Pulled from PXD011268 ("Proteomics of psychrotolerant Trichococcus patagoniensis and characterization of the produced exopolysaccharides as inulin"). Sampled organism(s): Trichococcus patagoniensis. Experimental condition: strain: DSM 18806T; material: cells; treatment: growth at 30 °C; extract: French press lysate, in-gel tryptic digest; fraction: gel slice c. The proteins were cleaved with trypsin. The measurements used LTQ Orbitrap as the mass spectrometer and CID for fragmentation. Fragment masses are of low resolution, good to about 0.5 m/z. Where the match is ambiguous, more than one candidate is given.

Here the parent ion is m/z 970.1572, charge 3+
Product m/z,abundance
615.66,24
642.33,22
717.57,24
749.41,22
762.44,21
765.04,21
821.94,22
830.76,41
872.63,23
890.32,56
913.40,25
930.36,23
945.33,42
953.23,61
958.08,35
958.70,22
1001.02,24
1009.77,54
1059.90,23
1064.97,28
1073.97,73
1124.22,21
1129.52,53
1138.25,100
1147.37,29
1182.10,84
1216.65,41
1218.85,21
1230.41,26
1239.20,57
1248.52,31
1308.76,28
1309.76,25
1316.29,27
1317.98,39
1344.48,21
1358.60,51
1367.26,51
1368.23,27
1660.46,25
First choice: ATFDKWVLAGEESIITQEQESNGTVR (confidence 99%)
PTMs: none
Chemical formula: C126H198N34O45
Precursor error: +8.5 ppm
Intensity explained: 62%
Backbone bonds with an ion: 12 of 25
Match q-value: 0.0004
Source protein: Phosphate-binding protein (C8U37_106148, A0A2T5IMM3)
Protein positions: 159-184
Species: Trichococcus patagoniensis
Fragment ions: 1138.25 = b_20(2+) | 1182.10 = b_21(2+) | 1073.97 = b_19(2+) | 1239.20 = b_22(2+) | 890.32 = y_8 | 1009.77 = b_18(2+) | 1358.60 = b_25-H2O(2+) | 1367.26 = b_25(2+) | 945.33 = b_17(2+) | 830.76 = b_15(2+) | 1317.98 = b_24(2+) | 1248.52 = y_11 | 1147.37 = y_10 | 1064.97 = b_19-H2O(2+) | 717.57 = b_13(2+) | 1001.02 = b_18-H2O(2+) | 930.36 = y_17-NH3(2+) or y_17-H2O(2+) | 749.41 = b_6 | 821.94 = b_15-H2O(2+) | 762.44 = y_7 | 1344.48 = y_12-NH3